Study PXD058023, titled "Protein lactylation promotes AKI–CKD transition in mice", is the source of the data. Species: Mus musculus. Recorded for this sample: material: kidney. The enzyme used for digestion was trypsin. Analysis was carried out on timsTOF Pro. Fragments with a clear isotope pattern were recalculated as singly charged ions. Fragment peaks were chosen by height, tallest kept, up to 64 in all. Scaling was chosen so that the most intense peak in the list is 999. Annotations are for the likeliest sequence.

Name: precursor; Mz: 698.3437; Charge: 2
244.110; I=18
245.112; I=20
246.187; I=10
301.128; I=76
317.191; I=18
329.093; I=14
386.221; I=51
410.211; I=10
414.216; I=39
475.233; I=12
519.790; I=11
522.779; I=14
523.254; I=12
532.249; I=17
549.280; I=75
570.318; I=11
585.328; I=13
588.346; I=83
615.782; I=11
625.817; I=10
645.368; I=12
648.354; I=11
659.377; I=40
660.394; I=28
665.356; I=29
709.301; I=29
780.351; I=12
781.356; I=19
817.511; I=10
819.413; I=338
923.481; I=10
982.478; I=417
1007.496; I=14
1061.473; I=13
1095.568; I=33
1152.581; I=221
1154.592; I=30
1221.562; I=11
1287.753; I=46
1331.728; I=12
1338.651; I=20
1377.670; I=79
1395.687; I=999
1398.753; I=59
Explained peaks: y3 +AAR 317.191, y5 +GK[+86.0368] 588.346, y6 +A 659.377, y7 +C[+57.0215] 819.413, y7++ 410.211, y8 +Y 982.478, y9 +L 1095.568, y10 +G 1152.581, y11 +W 1338.651, b2 +GW 244.110, b3 +G 301.128, b4 +L 414.216, b11 1221.562, b9-H2O 1061.473, a4 386.221, parent 1395.687
Sequence: GWGLYC[+57.0215]AGK[+86.0368]AAR
Estimated probability: 90%
Modifications: carbamidomethylation on C6 and hydroxyisobutyrylation on K9
Calculated monoisotopic mass: 1394.6765 Da
Mass error: -2.6 ppm
Explained intensity: 79%
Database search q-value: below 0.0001
Protein match: Sepiapterin reductase (Spr, Q64105)
Position in protein: 167-178
Stretches of unproven order: G8-K9